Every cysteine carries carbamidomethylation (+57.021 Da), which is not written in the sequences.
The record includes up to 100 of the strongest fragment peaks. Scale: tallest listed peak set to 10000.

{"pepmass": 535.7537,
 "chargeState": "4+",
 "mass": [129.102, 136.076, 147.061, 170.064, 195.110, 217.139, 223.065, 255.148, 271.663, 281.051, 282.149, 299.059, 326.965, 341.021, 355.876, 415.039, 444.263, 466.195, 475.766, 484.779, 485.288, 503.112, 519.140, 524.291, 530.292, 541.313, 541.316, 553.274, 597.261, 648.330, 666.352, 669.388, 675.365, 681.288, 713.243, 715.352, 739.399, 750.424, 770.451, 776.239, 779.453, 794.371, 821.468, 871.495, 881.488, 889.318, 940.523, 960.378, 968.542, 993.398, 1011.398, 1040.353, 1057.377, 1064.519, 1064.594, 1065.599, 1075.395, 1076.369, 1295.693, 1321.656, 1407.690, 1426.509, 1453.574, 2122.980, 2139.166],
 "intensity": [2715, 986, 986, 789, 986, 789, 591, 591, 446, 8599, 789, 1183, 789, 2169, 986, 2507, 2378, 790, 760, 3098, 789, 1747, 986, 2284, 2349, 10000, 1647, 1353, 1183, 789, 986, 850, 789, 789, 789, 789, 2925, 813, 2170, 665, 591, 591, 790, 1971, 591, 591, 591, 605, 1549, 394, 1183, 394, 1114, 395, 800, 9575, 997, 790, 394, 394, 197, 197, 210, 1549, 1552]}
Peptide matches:
1. WLHCM[+15.9949]TDDPPTTKPPTAR - 99%
Monoisotopic mass: 2138.9877 Da | Precursor mass error: -1.0 ppm | Share of listed intensity explained: 43% | Bonds covered: 9 of 17 | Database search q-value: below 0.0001 | Observed mass: 2138.986 Da | Stretches of unproven order: W1-C4, M5-T6, T12-K13, P15-R18
Peak assignments: 355.88 is y10+++ | 444.26 is y4 | 475.77 is y9-H2O++ | 484.78 is y9++ | 524.29 is y5-NH3 | 541.31 is y5 | 597.26 is b4 | 648.33 is y12++ | 770.45 is y7 | 871.50 is y8 | 960.38 is b7 | 968.54 is y9 | 1011.40 is b8-CH4SO | 1057.38 is b8-H2O | 1065.60 is y10 | 1075.40 is b8 | 1453.57 is b12-H2O

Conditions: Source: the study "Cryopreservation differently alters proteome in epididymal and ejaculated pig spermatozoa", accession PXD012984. Sampled organism(s): Sus scrofa domesticus. Recorded for this sample: material: spermatozoa. Proteins were digested with trypsin. Run on TripleTOF 5600.